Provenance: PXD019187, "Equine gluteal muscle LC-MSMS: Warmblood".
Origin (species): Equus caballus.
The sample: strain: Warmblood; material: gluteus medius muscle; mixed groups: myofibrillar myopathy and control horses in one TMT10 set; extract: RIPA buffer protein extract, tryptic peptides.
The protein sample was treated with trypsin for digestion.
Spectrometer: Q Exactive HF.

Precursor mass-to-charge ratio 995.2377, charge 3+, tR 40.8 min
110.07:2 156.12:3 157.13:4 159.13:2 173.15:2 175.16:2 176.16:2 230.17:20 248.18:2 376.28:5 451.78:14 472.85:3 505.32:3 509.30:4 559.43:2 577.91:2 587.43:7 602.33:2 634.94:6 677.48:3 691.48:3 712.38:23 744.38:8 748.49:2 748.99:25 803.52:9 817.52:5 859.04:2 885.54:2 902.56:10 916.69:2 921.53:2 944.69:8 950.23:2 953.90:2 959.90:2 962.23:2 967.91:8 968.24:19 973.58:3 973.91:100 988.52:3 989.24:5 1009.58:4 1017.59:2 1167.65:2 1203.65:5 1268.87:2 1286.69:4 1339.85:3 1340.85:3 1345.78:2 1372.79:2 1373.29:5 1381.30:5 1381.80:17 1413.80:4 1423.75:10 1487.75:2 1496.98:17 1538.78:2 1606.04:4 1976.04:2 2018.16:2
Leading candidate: (+229.16)-K(+229.16)K(+229.16)PLNIDHM(+15.99)GEDQLREK(+229.16)
Reliability: 0.99
Also possible: nothing close
Calculated monoisotopic mass: 2982.7096 Da
Error: -6.1 ppm
Bonds covered: 12 of 16
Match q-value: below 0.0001
Source protein: Troponin T, slow skeletal muscle (TNNT1, A0A5F5PEL3)
Location: 181-197
Measured neutral mass: 2982.691 Da
Order not shown by the fragments: P3-L4, G10-E11, Q13-R15
Ions assigned:
110.07 2 Imm-H
156.12 3 none
157.13 4 none
159.13 2 none
173.15 2 none
175.16 2 none
176.16 2 none
230.17 20 whole tag
248.18 2 none
376.28 5 y1
451.78 14 y5(2+)
472.85 3 b2(2+)
505.32 3 y2
509.30 4 y6(2+)
559.43 2 a1
577.91 2 b4(2+)
587.43 7 b1
602.33 2 y8(2+)
634.94 6 b5(2+)
677.48 3 none
691.48 3 b6(2+)
712.38 23 y10-CH4SO(2+)
744.38 8 y10(2+)
748.49 2 none
748.99 25 b7(2+)
803.52 9 none
817.52 5 b8(2+)
859.04 2 none
885.54 2 y5-NH3
902.56 10 y5
916.69 2 a2
921.53 2 none
944.69 8 b2
950.23 2 none
953.90 2 none
959.90 2 none
962.23 2 none
967.91 8 none
968.24 19 none
973.58 3 none
973.91 100 parent-CH4SO(3+)
988.52 3 none
989.24 5 parent-H2O(3+)
1009.58 4 none
1017.59 2 y6
1167.65 2 none
1203.65 5 y8
1268.87 2 b5
1286.69 4 y9-CH4SO
1339.85 3 none
1340.85 3 none
1345.78 2 none
1372.79 2 none
1373.29 5 none
1381.30 5 none
1381.80 17 none
1413.80 4 none
1423.75 10 y10-CH4SO
1487.75 2 y10
1496.98 17 b7
1538.78 2 y11-CH4SO
1606.04 4 none
1976.04 2 y15-CH4SO
2018.16 2 b12-CH4SO